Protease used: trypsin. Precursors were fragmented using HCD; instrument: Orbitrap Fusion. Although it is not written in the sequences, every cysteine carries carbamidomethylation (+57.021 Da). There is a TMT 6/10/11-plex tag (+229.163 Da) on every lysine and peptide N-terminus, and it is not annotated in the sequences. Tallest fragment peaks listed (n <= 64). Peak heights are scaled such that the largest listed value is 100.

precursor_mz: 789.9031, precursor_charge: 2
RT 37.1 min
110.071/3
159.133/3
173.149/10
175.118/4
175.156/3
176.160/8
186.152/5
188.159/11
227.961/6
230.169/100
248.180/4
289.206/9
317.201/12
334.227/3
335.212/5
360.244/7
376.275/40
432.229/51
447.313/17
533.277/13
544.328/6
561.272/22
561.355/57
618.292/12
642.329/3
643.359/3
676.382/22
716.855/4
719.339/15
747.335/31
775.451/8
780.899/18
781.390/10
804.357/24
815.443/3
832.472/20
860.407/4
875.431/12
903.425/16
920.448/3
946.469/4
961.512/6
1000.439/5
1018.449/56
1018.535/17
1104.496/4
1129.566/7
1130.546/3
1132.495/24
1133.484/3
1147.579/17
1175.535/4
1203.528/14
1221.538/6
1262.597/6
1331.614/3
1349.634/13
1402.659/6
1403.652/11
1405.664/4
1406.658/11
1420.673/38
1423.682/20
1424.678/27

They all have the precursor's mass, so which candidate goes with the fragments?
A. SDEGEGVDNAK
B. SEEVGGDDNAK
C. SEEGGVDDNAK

Best fit: A
Matched fragment ions of the b and y series: 20 for A, 10 for B and 10 for C.

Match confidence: 0.99
Fragment annotation: 230.17 [intact tag], 289.21 [a1], 317.20 [b1], 376.28 [y1], 432.23 [b2], 447.31 [y2], 533.28 [a3], 544.33 [y3-NH3], 561.27 [b3], 561.36 [y3], 618.29 [b4], 676.38 [y4], 719.34 [a5], 747.34 [b5], 775.45 [y5], 780.90 [precursor-H2O 2+], 781.39 [precursor-NH3 2+], 804.36 [b6], 815.44 [y6-NH3], 832.47 [y6], 875.43 [a7], 903.43 [b7], 961.51 [y7], 1000.44 [b8-H2O], 1018.45 [b8], 1018.54 [y8], 1104.50 [a9], 1129.57 [y9-H2O], 1130.55 [y9-NH3], 1132.50 [b9], 1147.58 [y9], 1175.54 [a10], 1203.53 [b10], 1262.60 [y10]